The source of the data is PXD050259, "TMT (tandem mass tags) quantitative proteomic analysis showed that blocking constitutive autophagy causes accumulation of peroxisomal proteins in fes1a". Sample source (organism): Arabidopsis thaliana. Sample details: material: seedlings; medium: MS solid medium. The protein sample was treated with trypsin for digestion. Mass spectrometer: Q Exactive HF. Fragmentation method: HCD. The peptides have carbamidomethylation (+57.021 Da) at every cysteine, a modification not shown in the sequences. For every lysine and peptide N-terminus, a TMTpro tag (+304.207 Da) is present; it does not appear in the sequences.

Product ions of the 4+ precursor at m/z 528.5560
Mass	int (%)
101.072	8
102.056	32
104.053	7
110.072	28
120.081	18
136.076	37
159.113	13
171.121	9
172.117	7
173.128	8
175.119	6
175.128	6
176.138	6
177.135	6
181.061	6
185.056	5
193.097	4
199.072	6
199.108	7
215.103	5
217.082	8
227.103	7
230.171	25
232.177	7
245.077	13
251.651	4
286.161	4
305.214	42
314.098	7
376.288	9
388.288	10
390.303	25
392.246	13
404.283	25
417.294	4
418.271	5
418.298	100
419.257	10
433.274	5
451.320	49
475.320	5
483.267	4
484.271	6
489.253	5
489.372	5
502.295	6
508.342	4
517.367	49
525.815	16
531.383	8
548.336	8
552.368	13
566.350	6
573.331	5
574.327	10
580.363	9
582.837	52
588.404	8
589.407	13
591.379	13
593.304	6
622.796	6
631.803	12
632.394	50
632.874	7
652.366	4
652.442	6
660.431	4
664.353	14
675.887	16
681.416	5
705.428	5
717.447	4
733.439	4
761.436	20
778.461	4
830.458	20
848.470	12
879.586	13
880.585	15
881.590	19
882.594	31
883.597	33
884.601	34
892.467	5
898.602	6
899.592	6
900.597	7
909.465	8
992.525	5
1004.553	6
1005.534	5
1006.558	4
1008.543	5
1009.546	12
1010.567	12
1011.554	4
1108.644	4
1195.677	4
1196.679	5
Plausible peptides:
1) LVDESVNSQLRDK: 99%
PTMs: only the fixed ones; Chemical formula: C78[13C]14H157N21[15N]4O30; Theoretical neutral mass: 2110.1879 Da; Precursor mass error: +3.3 ppm; Explained intensity: 42%; Bond coverage: 10 of 12; Neutral mass: 2110.195 Da
Fragment matches: 101.072 = imm Q, 102.056 = imm E, 305.214 = intact tag, 390.303 = a1+, 418.271 = y4++, 418.298 = b1+, 451.320 = y1+, 489.372 = a2+, 517.367 = b2+, 525.815 = y6++, 548.336 = y2-H2O+, 566.350 = y2+, 574.327 = y7-NH3++, 582.837 = y7++, 632.394 = b3+, 675.887 = y9++, 705.428 = y3-NH3+, 733.439 = a4+, 761.436 = b4+, 830.458 = b5-H2O+, 848.470 = b5+